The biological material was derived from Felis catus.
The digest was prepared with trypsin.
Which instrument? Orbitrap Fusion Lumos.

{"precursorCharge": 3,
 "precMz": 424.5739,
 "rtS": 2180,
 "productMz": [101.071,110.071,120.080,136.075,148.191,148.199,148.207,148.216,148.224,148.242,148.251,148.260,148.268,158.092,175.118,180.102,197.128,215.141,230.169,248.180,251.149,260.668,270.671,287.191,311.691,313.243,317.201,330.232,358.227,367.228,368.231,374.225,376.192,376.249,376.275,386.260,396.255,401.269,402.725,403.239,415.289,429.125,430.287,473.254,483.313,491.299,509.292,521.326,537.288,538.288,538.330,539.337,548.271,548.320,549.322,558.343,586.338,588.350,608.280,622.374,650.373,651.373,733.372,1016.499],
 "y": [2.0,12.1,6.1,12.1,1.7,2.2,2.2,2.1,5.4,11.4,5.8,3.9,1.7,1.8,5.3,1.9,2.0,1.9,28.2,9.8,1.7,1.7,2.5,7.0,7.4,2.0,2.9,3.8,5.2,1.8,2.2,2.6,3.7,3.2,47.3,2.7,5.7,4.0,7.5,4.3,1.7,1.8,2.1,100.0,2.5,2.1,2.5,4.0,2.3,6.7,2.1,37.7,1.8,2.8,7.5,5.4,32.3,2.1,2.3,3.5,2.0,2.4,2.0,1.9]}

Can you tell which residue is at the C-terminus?
That is lysine (K).

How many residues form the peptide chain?
It contains 7 residues.

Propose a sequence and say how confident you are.
(+229.16)-GADIM(+15.99)YK(+229.16)
Match probability: 0.99

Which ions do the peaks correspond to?
Y immonium: 136.075
intact tag: 230.169
b1: 287.191
a2: 330.232
b2: 358.227
y1: 376.275
precursor-CH4SO+++: 403.239
b3: 473.254
y2-H2O: 521.326
y2: 539.337
a4: 558.343
b4: 586.338
y3-CH4SO: 622.374
b5: 733.372

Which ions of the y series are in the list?
y1 and y2.

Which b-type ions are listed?
b1, b2, b3, b4 and b5.

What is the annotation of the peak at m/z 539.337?
The signal at m/z 539.337 corresponds to y2, namely the last 2 residues (YK), charge 1+.

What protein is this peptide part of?
ADP/ATP translocase (A0ABI7VYA8), residues 338 to 344; number of other genes with the same peptide: 1.